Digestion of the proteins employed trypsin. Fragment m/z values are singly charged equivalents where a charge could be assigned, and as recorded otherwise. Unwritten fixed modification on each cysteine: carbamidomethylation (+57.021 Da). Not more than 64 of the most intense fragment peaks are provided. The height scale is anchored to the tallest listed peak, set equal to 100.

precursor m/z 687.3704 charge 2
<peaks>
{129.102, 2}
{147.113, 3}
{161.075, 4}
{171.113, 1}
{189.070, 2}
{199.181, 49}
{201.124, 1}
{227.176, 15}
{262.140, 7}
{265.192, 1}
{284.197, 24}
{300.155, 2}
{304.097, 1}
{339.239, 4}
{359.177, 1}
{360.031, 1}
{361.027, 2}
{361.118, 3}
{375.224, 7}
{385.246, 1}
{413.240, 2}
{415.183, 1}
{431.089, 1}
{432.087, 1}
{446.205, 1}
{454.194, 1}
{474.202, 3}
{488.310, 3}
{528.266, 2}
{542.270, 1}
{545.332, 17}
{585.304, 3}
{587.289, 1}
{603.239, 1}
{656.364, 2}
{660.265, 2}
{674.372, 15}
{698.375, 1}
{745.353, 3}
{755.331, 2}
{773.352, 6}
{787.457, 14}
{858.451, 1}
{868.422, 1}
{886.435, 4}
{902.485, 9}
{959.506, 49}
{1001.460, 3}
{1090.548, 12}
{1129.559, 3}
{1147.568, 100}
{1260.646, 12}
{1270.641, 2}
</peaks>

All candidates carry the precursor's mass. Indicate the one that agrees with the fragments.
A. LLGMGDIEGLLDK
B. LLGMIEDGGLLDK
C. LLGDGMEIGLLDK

Best fit: A
b and y ions matched in the spectrum: 16 for A, 12 for B and 13 for C.

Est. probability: 99%
Annotated peaks:
129.102,y1-H2O
147.113,y1
161.075,int GM-CO
171.113,int LG
189.070,int GM
199.181,a2
227.176,b2
262.140,y2
284.197,b3
300.155,int IEG
304.097,int MGD
359.177,int LGMG
361.118,int GMGD
375.224,y3
413.240,int IEGL
415.183,int GDIE
488.310,y4
545.332,y5
587.289,b6
656.364,y6-H2O
674.372,y6
787.457,y7
868.422,b9-H2O
886.435,b9
902.485,y8
959.506,y9
1090.548,y10
1129.559,y11-H2O
1147.568,y11
1260.646,y12